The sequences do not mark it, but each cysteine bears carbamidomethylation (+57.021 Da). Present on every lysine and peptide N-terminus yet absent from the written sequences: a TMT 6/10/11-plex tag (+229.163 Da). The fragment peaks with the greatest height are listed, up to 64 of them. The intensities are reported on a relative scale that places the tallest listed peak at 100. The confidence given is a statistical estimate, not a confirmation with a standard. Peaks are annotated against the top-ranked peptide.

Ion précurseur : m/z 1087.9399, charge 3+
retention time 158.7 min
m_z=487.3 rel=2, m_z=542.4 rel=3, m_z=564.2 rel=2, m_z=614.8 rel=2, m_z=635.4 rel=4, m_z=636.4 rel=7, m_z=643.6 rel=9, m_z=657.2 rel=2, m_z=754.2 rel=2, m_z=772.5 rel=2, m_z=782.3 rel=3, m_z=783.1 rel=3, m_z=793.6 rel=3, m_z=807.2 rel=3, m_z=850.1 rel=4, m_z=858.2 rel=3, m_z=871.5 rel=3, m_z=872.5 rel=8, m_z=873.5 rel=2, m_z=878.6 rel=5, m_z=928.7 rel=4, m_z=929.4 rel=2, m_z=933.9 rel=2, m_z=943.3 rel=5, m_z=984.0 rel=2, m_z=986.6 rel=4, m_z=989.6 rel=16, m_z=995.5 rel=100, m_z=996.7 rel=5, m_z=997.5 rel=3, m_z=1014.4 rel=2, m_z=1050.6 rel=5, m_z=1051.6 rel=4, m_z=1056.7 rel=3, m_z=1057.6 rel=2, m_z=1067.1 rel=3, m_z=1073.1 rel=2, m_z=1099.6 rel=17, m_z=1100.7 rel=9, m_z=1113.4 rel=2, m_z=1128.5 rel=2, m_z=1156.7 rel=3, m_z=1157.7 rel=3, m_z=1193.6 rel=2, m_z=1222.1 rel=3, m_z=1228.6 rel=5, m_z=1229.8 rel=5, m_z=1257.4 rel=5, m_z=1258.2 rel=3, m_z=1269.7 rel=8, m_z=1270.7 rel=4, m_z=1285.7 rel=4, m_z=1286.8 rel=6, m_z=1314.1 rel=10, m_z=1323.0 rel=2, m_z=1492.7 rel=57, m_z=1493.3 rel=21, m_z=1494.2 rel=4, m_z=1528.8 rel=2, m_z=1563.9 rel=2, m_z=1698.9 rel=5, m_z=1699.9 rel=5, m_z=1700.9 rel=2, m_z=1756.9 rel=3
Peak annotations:
636.4: y3 +KPY
1050.6: y7
1563.9: y12
872.5: b6
986.6: b7 +N
1099.6: b8 +I
1156.7: b9 +G
1269.7: b10 +I
793.6: b14^2+
1698.9: b15 +L
850.1: b15^2+
878.6: b16^2+ +G
1314.1: b24^2+
1492.7: b25^2+ +K
995.5: b25^3+
1073.1: y19-H2O^2+
873.5: b6 13C
1051.6: y7 13C
1100.7: b8 13C
1270.7: b10 13C
1699.9: b15 13C
Best hit: TITDVINIGIGGSDLGPLM[+15.9949]VTEALKPY
Conf.: 90%
Next best: -
Mods: oxidation on M19 | Chemical formula: C141[13C]8H247N31[15N]2O45S | Mass error: -0.2 ppm | Explained intensity: 61% | Bonds covered: 11 of 26 | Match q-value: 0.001 | Protein match: Glucose-6-phosphate isomerase (GPI, P06744) | Location: 148-174 | Termini: one end was not made by the enzyme | Residues the ladder does not order: T1-I6, G11-D14, P17-V20, T21-L24, P26-Y27

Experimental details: The sample is from Homo sapiens. Sample conditions: fraction: 5. Protease: trypsin. Note that the data were acquired on Orbitrap Fusion Lumos with CID fragmentation. The fragment scans are low resolution (about ±0.5 m/z).